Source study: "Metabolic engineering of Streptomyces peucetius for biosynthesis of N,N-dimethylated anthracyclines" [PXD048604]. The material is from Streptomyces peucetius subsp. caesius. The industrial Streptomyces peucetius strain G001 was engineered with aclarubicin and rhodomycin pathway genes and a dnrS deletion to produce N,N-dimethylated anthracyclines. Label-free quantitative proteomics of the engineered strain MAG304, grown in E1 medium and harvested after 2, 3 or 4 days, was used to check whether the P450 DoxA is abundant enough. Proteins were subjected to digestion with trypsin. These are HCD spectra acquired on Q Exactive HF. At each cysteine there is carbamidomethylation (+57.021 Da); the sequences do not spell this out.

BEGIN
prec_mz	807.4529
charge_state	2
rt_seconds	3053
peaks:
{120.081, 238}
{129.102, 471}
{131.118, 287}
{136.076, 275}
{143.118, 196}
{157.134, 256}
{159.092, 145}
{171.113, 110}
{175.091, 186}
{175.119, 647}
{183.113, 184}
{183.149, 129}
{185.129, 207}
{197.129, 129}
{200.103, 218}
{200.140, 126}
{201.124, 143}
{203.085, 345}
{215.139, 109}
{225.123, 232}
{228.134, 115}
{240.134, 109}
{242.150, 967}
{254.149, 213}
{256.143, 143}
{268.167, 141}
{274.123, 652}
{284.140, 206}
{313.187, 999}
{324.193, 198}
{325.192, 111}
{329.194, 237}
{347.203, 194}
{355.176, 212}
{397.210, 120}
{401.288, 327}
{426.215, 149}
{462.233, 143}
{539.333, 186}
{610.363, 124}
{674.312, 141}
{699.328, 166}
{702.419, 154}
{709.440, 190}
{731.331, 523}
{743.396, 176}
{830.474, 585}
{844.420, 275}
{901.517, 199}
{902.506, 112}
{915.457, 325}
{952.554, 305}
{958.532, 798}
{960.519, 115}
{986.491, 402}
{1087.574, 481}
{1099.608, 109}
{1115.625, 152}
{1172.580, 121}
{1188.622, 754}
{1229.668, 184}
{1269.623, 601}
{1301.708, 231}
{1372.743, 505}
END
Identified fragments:
- y1, 175.119
- int(AGA), 200.103
- b2-NH3, 225.123
- b2, 242.150
- b3, 313.187
- y3, 401.288
- y6, 702.419
- y8, 830.474
- y9, 901.517
- y10, 958.532
- y11, 1087.574
- y12, 1188.622
- y13, 1301.708
- y14, 1372.743
Suggested sequence: LQALTEGAGASVDLLR
Estimated probability: 99%
Elemental formula: C69H120N20O24
Intensity explained: 40%
Backbone bonds with an ion: 10 of 15
Neutral mass: 1612.891 Da
Residues whose order the peaks leave open: L1-Q2, G9-A10, S11-D13
Probably co-isolated: MAAAPWAALGPDDTAR, charge 2, m/z 807.39; its peaks: b2 203.085, b3 274.123, y3 347.203, y4 462.233, y6 674.312, b7 699.328, y7 731.331, y8 844.420, y9 915.457, y10 986.491, y12 1269.623